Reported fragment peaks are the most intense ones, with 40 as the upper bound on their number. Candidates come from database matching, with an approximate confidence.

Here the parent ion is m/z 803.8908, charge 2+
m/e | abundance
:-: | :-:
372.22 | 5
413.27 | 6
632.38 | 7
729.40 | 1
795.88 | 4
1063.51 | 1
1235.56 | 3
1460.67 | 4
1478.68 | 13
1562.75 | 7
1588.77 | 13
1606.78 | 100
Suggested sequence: SVTQQPGSEVIAPQK with a calcium ion in place of two protons (+37.947 Da) (unlocalised) 0.40
Measured neutral mass: 1605.767 Da
Peaks accounted for: y3 at 372.22; y10 at 1063.51; b12 at 1235.56; b14 at 1460.67; precursor at 1606.78

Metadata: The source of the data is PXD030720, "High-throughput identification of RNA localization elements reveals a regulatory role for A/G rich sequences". Sample source (organism): Mus musculus. Enzymatic digestion was performed using trypsin. Data were collected on Q Exactive HF. Fragment m/z values are singly charged equivalents where a charge could be assigned, and as recorded otherwise.